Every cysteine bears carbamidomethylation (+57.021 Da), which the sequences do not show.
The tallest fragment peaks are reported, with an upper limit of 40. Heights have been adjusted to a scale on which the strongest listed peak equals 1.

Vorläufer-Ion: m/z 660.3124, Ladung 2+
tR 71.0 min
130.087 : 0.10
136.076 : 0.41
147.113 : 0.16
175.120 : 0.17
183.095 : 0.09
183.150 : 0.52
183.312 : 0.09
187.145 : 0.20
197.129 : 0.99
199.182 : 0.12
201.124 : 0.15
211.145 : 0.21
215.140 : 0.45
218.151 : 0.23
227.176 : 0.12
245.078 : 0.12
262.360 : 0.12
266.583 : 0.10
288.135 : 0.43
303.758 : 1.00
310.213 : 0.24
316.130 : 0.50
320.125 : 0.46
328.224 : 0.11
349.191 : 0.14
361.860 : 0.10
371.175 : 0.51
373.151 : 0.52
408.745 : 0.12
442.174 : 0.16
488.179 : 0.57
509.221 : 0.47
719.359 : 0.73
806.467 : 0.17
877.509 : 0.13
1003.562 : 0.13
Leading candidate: (-17.03)-QGFGDLPICMAK
Probability: 0.99
Could also be: nothing close
Modified residues: cyclisation to pyroglutamate on the N-terminus; Molecular formula: C58H90N14O17S2; Calculated mass: 1318.6050 Da; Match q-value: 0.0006; From protein: C-1-tetrahydrofolate synthase, cytoplasmic (MTHFD1, A0A9L0SVF2); Organism: Equus caballus; Residues the ladder does not order: Q1-F3, P7-I8
Assigned peaks:
130.087 : 0.10 <y1-NH3>
136.076 : 0.41 <unknown>
147.113 : 0.16 <y1>
175.120 : 0.17 <unknown>
183.095 : 0.09 <unknown>
183.150 : 0.52 <unknown>
183.312 : 0.09 <unknown>
187.145 : 0.20 <unknown>
197.129 : 0.99 <unknown>
199.182 : 0.12 <unknown>
201.124 : 0.15 <y2-NH3>
211.145 : 0.21 <unknown>
215.140 : 0.45 <unknown>
218.151 : 0.23 <y2>
227.176 : 0.12 <unknown>
245.078 : 0.12 <unknown>
262.360 : 0.12 <unknown>
266.583 : 0.10 <unknown>
288.135 : 0.43 <a3>
303.758 : 1.00 <unknown>
310.213 : 0.24 <unknown>
316.130 : 0.50 <b3>
320.125 : 0.46 <int FGD>
328.224 : 0.11 <unknown>
349.191 : 0.14 <y3>
361.860 : 0.10 <unknown>
371.175 : 0.51 <int PIC>
373.151 : 0.52 <b4>
408.745 : 0.12 <unknown>
442.174 : 0.16 <unknown>
488.179 : 0.57 <b5>
509.221 : 0.47 <y4>
719.359 : 0.73 <y6>
806.467 : 0.17 <unknown>
877.509 : 0.13 <unknown>
1003.562 : 0.13 <unknown>

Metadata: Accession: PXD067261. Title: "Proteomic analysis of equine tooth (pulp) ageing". Sample species: Equus caballus. Sample conditions: material: dental pulp of cheek tooth; extract: guanidine hydrochloride extract. Digestion was done with trypsin. Mass spectrometer used: Q Exactive HF.